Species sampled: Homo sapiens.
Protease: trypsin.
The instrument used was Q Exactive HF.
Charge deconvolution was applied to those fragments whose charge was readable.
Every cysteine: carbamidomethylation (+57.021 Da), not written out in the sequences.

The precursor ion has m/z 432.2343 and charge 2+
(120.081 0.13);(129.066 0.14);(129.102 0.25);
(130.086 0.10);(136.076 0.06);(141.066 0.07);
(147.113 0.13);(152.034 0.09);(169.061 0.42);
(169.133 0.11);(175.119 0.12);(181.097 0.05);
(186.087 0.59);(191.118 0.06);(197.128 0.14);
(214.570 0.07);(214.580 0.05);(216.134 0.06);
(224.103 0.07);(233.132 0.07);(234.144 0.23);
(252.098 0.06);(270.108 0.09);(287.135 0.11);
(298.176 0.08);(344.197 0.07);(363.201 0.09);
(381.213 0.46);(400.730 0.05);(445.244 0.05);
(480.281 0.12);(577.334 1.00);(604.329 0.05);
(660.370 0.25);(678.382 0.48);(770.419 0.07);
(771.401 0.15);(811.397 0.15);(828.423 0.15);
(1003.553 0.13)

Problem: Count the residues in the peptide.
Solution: 8 amino acid residues.

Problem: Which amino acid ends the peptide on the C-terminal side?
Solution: Lysine [K].

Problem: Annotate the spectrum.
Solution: 147.113 (y1) | 234.144 (y2) | 381.213 (y3) | 480.281 (y4) | 577.334 (y5) | 678.382 (y6) | 186.087 (b2) | 287.135 (b3) | 129.102 (y1-H2O) | 130.086 (y1-NH3) | 216.134 (y2-H2O) | 363.201 (y3-H2O) | 660.370 (y6-H2O) | 169.061 (b2-NH3) | 270.108 (b3-NH3) | 169.133 (int. PV-CO) | 197.128 (int. PV) | 298.176 (int. TPV) | 344.197 (int. PVF) | 445.244 (int. TPVF) | 120.081 (immonium F)

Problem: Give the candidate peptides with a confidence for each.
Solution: GQTPVFSK 99%

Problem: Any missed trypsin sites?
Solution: Count: 0.

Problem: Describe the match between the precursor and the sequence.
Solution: The theoretical value, m/z 432.2347, yields a relative error of -0.9 ppm.

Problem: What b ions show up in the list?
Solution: b2 and b3.